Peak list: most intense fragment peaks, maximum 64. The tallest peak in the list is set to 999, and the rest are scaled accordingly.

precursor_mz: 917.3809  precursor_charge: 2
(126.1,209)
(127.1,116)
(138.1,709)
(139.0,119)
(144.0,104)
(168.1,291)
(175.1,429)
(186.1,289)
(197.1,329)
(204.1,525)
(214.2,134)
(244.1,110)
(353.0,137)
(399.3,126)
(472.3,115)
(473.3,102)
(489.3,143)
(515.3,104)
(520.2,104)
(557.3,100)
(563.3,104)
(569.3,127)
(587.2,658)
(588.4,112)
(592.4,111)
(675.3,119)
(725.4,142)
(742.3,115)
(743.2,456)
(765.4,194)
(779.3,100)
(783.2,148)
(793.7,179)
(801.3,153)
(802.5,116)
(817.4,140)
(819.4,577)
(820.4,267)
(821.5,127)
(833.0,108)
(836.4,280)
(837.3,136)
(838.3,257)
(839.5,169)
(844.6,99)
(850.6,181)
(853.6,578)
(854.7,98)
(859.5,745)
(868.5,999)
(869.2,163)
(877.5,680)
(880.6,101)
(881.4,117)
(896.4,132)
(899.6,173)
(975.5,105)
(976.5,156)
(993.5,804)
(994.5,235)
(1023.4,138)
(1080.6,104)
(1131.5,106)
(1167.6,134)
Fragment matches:
* 175.1 = y1 +R
* 399.3 = y3 +SH
* 742.3 = y6 +QSQ
* 896.4 = y8 +GP
* 993.5 = y9 +P
* 214.2 = b2 +GR
* 472.3 = b4 +EE
* 587.2 = b5 +D
* 725.4 = y6-NH3
* 975.5 = y9-H2O
* 976.5 = y9-NH3
* 197.1 = b2-NH3
* 569.3 = b5-H2O
* 743.2 = b7-H3PO4
* 186.1 = a2
* 868.5 = prec-H3PO4^2
* 588.4 = b5 isotope
Rank 1: GREEDSS[Phospho]PGPQSQSHR
Estimated confidence: 0.70
Not ruled out: GREEDS[Phospho]SPGPQSQSHR (0.25)
From protein: U2 small nuclear ribonucleoprotein auxiliary factor 35 kDa subunit-related protein 2-like (Zrsr2-ps1, Q64707); Taxon: Mus musculus

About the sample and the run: Organism(s): Mus musculus. Run on Orbitrap Fusion Lumos. Fragment tolerance: 0.5 m/z.